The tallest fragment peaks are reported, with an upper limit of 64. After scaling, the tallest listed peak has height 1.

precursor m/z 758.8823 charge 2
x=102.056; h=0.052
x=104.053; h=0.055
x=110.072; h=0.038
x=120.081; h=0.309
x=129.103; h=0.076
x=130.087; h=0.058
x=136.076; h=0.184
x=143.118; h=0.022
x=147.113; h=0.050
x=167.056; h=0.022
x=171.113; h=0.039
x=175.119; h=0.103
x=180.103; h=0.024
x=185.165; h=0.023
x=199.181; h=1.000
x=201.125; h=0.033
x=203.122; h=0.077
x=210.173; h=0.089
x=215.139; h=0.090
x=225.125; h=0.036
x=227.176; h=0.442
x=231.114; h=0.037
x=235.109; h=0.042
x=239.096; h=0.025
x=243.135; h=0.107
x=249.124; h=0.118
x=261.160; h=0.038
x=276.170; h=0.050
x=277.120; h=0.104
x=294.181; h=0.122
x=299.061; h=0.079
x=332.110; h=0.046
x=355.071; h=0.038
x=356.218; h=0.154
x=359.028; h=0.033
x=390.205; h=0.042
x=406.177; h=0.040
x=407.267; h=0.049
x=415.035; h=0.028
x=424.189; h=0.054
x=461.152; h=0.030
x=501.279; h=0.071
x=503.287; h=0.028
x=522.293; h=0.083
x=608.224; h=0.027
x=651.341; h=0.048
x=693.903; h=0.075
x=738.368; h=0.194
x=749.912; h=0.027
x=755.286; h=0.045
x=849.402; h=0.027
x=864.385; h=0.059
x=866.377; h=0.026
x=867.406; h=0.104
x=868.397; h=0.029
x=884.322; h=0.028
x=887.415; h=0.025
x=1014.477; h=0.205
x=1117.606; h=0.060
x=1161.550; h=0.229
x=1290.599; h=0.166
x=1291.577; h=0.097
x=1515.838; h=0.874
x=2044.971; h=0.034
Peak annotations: {"y1 +K": 147.113, "y2 +F": 294.181, "y3 +I": 407.267, "y4 +D": 522.293, "y5 +E": 651.341, "y6 +S": 738.368, "y7 +E": 867.406, "y8 +F": 1014.477, "y9 +F": 1161.550, "y10 +E": 1290.599, "b2 +LI": 227.176, "b3 +E": 356.218, "b4 +F": 503.287, "y1-H2O": 129.103, "y1-NH3": 130.087, "y2-H2O": 276.170, "y7-H2O": 849.402, "a2": 199.181, "internal IE-CO": 215.139, "internal IE-H2O": 225.125, "internal IE": 243.135, "internal EF-CO": 249.124, "internal IF": 261.160, "internal EF": 277.120, "internal SED": 332.110, "internal IEF": 390.205, "internal EFF-H2O": 406.177, "internal EFF": 424.189, "internal ESED": 461.152, "immonium E": 102.056, "immonium F": 120.081}
Rank 1: LIEFFESEDIFK 99%
Mods: none | Matched intensity: 63% | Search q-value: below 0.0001 | Source protein: Putative HTH-type transcriptional regulator YvaV (yvaV, C0SPB8) | Residues: 161-172 | Organism: Bacillus subtilis | Observed mass: 1515.750 Da | Residues whose order the peaks leave open: none

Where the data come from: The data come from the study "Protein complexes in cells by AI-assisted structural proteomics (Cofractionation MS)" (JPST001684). The biological material was derived from Bacillus subtilis subsp. subtilis str. 168. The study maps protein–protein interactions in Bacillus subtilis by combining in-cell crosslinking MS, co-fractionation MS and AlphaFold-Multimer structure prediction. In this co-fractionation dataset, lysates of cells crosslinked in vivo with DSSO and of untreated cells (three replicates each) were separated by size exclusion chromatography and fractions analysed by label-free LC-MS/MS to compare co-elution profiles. Sample conditions: strain: 168. The peptides come from proteins digested with trypsin. Measurements were performed with Q Exactive as the instrument.